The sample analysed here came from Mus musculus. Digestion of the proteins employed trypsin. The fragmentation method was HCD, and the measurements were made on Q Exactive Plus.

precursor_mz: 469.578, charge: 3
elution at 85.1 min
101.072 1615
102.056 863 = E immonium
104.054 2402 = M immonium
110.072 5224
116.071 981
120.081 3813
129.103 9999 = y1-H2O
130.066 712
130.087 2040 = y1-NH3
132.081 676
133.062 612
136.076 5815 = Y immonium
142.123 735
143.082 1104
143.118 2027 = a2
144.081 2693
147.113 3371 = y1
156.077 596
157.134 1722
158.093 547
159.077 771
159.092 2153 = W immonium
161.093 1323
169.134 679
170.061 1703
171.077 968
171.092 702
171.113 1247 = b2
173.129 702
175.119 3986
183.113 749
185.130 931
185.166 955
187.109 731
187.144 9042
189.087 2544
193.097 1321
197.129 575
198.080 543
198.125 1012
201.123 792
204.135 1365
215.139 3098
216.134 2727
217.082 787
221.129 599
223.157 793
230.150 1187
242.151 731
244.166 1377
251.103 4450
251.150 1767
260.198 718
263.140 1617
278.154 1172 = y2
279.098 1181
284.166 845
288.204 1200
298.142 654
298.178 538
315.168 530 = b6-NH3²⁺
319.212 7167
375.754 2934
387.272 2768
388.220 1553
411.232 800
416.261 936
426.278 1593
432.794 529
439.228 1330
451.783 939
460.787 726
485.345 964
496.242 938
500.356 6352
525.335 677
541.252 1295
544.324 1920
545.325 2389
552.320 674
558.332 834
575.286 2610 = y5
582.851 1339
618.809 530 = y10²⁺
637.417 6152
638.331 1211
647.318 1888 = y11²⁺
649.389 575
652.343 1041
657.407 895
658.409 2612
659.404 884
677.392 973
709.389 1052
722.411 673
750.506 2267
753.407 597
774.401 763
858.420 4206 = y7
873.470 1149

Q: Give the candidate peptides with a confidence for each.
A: LGYSKPWPEAMK (99%)

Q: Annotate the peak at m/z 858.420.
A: Ion y7 is the peak at m/z 858.420: the last 7 residues (PWPEAMK), charge 1+.

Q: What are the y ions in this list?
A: y1, y2, y5, y7, y10 and y11.

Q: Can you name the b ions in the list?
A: b2.

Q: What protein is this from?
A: Angiotensin-converting enzyme (Ace, P09470), residues 1178 to 1189.